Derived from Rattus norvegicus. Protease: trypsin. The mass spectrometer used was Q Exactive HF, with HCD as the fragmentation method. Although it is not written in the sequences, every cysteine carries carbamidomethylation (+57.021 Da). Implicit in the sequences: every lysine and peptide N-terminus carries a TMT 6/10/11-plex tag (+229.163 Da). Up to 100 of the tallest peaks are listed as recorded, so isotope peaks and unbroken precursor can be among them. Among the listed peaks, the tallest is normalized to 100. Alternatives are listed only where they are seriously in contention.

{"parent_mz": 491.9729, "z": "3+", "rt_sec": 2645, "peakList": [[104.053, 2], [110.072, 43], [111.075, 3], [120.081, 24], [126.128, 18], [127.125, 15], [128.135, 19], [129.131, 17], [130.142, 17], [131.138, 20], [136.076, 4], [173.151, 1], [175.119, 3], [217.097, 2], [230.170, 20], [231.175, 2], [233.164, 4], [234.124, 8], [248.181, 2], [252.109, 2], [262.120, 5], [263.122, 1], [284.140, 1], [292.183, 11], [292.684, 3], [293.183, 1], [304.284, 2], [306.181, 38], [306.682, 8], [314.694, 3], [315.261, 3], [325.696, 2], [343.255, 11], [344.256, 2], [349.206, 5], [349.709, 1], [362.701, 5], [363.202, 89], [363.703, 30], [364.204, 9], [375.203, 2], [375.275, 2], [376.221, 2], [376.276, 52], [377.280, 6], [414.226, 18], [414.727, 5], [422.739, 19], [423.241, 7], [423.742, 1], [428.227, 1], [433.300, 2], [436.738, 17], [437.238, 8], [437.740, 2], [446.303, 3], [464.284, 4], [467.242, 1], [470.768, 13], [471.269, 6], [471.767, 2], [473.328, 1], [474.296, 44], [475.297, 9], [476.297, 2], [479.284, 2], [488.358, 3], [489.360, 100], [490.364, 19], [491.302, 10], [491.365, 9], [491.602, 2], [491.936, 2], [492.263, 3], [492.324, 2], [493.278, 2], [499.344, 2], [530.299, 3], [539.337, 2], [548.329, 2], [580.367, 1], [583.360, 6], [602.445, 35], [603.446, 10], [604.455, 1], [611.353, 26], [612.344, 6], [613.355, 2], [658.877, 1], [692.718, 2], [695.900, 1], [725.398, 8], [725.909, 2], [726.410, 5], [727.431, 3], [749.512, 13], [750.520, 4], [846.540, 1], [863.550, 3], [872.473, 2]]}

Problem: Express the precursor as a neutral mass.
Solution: Neutral mass: 1472.897 Da; formula: (m/z − 1.00728) × 3.

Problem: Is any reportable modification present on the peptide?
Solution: The answer is no.

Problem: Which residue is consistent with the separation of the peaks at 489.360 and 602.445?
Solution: The gap comes to 113.085. The residue that fits is leucine or isoleucine (L/I), residue mass 113.084.

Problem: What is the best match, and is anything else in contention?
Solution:
1. LMHNFILK, probability 0.99

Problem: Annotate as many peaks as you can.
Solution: y1+ = 376.276, y2+ = 489.360, y3+ = 602.445, y4+ = 749.512, y5+ = 863.550, b1+ = 343.255, b2+ = 474.296, b3+ = 611.353, b3++ = 306.181, b4+ = 725.398, b4++ = 363.202, b5+ = 872.473, b5++ = 436.738, b5-NH3++ = 428.227, a1+ = 315.261, a2+ = 446.303, a3+ = 583.360, int NF-CO = 234.124, int HN = 252.109, int NF = 262.120, int NFI = 375.203, immonium M = 104.053, immonium H = 110.072, immonium F = 120.081, intact tag = 230.170, reporter ion = 126.128, reporter ion = 127.125, reporter ion = 128.135, reporter ion = 129.131, reporter ion = 130.142, reporter ion = 131.138, immonium H isotope = 111.075, intact tag isotope = 231.175, int NF isotope = 263.122, b3++ isotope = 306.682, b1+ isotope = 344.256, b4++ isotope = 363.703, b4++ 2nd isotope = 364.204, y1+ isotope = 377.280, b5++ isotope = 437.238, b5++ 2nd isotope = 437.740, b2+ isotope = 475.297, b2+ 2nd isotope = 476.297, y2+ isotope = 490.364, y2+ 2nd isotope = 491.365, y3+ isotope = 603.446, y3+ 2nd isotope = 604.455, y4+ isotope = 750.520

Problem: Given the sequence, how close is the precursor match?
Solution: The m/z should be 491.9721 in theory, so the error is +1.7 ppm.

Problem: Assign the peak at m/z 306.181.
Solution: What appears at m/z 306.181 is b3++, namely the first 3 residues (LMH), charge 2+.